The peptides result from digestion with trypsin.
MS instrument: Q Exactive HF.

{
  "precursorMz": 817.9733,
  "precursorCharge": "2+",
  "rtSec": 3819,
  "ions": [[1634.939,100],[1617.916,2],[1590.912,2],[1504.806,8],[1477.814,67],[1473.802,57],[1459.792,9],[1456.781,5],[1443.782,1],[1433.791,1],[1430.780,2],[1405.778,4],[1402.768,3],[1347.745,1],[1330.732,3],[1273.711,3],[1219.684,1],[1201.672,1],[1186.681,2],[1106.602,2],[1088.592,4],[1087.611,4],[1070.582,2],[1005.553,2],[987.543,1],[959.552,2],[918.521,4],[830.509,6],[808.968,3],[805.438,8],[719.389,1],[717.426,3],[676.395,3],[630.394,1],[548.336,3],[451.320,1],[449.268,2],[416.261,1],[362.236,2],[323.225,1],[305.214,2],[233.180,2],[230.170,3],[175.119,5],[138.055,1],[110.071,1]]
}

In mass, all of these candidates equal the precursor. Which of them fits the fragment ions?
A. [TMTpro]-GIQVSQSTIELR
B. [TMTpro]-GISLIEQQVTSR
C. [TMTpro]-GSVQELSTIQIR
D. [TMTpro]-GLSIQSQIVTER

The answer is C. b and y ions matched in the spectrum: 4 for A, 3 for B, 19 for C and 3 for D.

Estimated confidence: confident
Annotated peaks: y1 at 175.119, cleaved tag at 305.214, b1 at 362.236, y3 at 416.261, b2 at 449.268, b3 at 548.336, y5 at 630.394, b4 at 676.395, y6 at 717.426, b5 at 805.438, p-H2O²⁺ at 808.968, y7 at 830.509, b6 at 918.521, y8 at 959.552, b7-H2O at 987.543, b7 at 1005.553, y9-NH3 at 1070.582, y9 at 1087.611, b8-H2O at 1088.592, b8 at 1106.602, y10 at 1186.681, b9-H2O at 1201.672, b9 at 1219.684, y11 at 1273.711, b10 at 1347.745, p at 1634.939